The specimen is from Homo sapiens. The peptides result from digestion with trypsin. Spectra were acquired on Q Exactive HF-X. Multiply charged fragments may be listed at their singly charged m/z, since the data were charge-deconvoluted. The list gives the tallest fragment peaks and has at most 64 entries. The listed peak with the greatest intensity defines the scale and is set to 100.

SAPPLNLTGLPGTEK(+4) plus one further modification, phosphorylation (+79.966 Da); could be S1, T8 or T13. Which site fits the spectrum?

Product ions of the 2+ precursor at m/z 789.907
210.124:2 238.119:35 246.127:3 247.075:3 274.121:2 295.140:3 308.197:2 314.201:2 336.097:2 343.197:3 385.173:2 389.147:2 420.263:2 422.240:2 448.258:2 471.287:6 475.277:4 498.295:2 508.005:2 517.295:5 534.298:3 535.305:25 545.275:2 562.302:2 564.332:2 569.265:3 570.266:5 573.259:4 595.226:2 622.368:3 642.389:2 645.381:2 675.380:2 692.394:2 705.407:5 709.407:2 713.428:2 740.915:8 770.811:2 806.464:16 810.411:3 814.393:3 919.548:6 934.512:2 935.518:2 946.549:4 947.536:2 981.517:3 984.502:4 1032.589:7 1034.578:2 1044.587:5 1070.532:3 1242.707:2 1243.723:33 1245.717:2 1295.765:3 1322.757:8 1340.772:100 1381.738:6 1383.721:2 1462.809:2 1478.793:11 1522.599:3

The ions y8+ at 806.464, y12+ at 1243.723 and y13+ at 1340.772 fit S1 and not T8. Ion(s) y5+ at 535.305, y12+ at 1243.723 and y13+ at 1340.772: match for S1, no match for T13. The modification sits at S1, so the peptide is S(ph)APPLNLTGLPGTEK(+4).

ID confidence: very strong, 99%
Annotated peaks:
535.305 → y5+
705.407 → y7+
806.464 → y8+
919.548 → y9+
517.295 → y10++
1243.723 → y12+
622.368 → y12++
1340.772 → y13+
336.097 → b3+
1322.757 → y13-H2O+
238.119 → b3-H3PO4+
448.258 → b5-H3PO4+
562.302 → b6-H3PO4+
675.380 → b7-H3PO4+
946.549 → b10-H3PO4+
740.915 → precursor-H3PO4++
308.197 → internal PPL
385.173 → internal PGTE
422.240 → internal PPLN